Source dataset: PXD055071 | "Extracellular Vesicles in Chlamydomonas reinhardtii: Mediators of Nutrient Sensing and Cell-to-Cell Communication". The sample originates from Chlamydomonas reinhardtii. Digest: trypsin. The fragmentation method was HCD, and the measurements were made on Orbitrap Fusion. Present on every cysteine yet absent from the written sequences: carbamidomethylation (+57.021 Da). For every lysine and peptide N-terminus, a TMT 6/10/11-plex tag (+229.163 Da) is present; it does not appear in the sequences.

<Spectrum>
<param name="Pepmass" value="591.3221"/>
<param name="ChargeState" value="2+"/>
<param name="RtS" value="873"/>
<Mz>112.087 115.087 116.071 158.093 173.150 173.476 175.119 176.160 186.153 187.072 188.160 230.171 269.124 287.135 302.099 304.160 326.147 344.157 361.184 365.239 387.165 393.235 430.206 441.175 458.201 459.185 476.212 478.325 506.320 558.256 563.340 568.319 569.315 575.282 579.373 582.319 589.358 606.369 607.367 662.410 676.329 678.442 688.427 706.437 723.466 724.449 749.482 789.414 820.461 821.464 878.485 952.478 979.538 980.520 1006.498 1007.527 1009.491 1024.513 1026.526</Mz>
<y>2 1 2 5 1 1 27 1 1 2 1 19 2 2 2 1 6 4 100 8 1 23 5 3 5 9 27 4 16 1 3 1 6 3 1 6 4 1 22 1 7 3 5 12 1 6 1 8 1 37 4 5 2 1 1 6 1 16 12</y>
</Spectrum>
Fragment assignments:
y1 +R: 175.119
y2 +E: 304.160
y3 +G: 361.184
y4 +N[+0.9840]: 476.212
y5 +V: 575.282
y6 +T: 676.329
y7 +I: 789.414
b1 +Y: 393.235
b2 +I: 506.320
b3 +T: 607.367
b4 +V: 706.437
b5 +N[+0.9840]: 821.464
b6 +G: 878.485
b7 +E: 1007.527
y1-NH3: 158.093
y2-NH3: 287.135
y3-NH3: 344.157
y4-H2O: 458.201
y4-NH3: 459.185
y5-NH3: 558.256
b3-H2O: 589.358
b4-H2O: 688.427
a1: 365.239
a2: 478.325
a3: 579.373
a4: 678.442
a7: 979.538
p-H2O²⁺: 582.319
internal GE: 187.072
internal N[+0.9840]GE: 302.099
immonium R-NH3: 112.087
whole tag: 230.171
First choice: YITVN[+0.9840]GER, 0.99
Elemental formula: C49[13C]4H85N12[15N]O17; Calculated mass: 1180.6291 Da; Share of listed intensity explained: 82%; Bond coverage: 7 of 7; Protein match: Pherophorin domain-containing protein (CHLRE_10g451752v5, A0A2K3DB82); Position in protein: 478-485; Observed mass: 1180.630 Da